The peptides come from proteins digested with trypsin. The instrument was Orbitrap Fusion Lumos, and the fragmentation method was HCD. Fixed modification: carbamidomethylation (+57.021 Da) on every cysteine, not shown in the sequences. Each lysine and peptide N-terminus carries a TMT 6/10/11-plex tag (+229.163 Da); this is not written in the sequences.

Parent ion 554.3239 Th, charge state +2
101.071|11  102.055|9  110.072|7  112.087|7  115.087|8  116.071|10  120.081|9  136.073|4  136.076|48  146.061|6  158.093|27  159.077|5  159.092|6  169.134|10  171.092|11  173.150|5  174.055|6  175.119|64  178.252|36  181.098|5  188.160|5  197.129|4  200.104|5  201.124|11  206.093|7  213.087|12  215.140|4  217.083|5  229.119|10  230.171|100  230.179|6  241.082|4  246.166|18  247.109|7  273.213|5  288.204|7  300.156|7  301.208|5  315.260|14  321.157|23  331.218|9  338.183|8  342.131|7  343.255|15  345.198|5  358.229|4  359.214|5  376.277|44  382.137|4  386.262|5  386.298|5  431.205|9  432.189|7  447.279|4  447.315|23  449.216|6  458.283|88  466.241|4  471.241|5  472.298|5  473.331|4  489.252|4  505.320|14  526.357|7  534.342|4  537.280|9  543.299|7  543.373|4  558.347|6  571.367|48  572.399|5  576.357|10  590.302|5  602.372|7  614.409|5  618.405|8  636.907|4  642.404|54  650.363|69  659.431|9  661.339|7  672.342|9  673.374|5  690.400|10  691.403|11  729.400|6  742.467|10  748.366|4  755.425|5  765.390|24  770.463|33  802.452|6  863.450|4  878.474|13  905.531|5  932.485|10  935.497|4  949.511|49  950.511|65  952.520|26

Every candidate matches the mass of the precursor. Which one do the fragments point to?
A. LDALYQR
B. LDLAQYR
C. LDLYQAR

Candidate B: LDLAQYR.

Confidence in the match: 99%
Annotation:
  101.071 imm Q
  112.087 imm R-NH3
  136.076 imm Y
  158.093 y1-NH3
  175.119 y1
  230.171 intact tag
  300.156 int(DLA)
  315.260 a1
  321.157 y2-NH3
  338.183 y2
  343.255 b1
  449.216 y3-NH3
  458.283 b2
  466.241 y3
  537.280 y4
  543.373 a3
  571.367 b3
  614.409 a4
  642.404 b4
  650.363 y5
  742.467 a5
  748.366 y6-NH3
  765.390 y6
  770.463 b5